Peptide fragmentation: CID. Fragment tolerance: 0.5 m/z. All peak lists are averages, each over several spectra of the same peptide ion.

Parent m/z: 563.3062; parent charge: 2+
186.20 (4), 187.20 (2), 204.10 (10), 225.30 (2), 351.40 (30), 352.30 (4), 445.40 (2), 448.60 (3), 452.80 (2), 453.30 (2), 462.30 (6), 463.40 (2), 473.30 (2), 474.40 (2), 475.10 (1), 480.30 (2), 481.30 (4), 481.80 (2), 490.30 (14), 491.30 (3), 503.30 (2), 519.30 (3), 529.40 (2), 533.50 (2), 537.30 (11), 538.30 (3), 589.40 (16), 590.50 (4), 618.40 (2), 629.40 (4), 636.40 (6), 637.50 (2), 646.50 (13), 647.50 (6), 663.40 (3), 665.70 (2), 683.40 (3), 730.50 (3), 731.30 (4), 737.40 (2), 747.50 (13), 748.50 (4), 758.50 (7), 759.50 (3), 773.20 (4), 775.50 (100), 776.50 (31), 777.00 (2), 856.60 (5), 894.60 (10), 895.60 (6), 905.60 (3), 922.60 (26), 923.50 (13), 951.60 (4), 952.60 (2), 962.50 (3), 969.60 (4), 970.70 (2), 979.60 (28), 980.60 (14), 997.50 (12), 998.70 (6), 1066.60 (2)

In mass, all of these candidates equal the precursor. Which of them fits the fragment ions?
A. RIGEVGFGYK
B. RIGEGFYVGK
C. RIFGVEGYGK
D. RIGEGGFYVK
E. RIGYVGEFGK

E, peptide RIGYVGEFGK. The matched b and y ions number 5 for A, 6 for B, 9 for C, 4 for D and 13 for E.

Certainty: firm
Assignments:
ion	m/z
y2 +GK	204.10
y3 +F	351.40
y4 +E	480.30
y5 +G	537.30
y6 +V	636.40
y8 +GY	856.60
y9 +I	969.60
b4	490.30
b5 +V	589.40
b6 +G	646.50
b7 +E	775.50
b8 +F	922.60
b9 +G	979.60
y2-18	186.20
y5-18	519.30
b4-17	473.30
b6-17	629.40
b7-17	758.50
b8-17	905.60
b9-17	962.50
a7	747.50
a8	894.60
y3 13C	352.30
b4 13C	491.30
y5 13C	538.30
b5 13C	590.50
y6 13C	637.50
b6 13C	647.50
b7-17 13C	759.50
b7 13C	776.50
b8 13C	923.50
y9 13C	970.70
b9 13C	980.60